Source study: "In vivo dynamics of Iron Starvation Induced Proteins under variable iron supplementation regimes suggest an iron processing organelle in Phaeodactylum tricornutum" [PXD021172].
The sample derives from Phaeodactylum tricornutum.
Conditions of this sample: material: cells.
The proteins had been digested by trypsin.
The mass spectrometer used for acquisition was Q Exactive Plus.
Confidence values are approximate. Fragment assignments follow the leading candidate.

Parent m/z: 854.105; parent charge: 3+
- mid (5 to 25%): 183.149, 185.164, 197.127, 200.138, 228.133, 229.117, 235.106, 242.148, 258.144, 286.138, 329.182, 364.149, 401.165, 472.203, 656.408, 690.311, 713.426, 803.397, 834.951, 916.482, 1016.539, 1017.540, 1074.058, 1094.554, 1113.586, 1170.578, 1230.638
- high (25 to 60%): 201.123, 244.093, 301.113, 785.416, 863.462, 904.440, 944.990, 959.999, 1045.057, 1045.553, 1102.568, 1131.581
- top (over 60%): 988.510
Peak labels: y_6+ = 656.408; y_9+ +TSD[Carbamidomethyl] = 1016.539; y_10+ +P = 1113.586; y_15++ = 785.416; y_16++ +V = 834.951; y_17++ +G = 863.462; y_18++ +Y = 944.990; y_19++ +S = 988.510; y_20++ +I = 1045.057; y_21++ +D = 1102.568; b_3+ +AGD = 244.093; b_5+ +LD = 472.203; y_4-NH3++ = 228.133; int(IS) = 201.123; int(DL) = 229.117; int(VAA) = 242.148; int(D[Carbamidomethyl]L-CO) = 258.144; int(D[Carbamidomethyl]L) = 286.138; int(VAAS) = 329.182; int(GDLD) = 401.165; y_9+ 13C = 1017.540; y_20++ 13C = 1045.553
Top hit: AGDLDISYGVAASARPTSD[Carbamidomethyl]LASLPR
Probability: 0.35
Other possibilities: nothing close
Precursor neutral mass: 2559.293 Da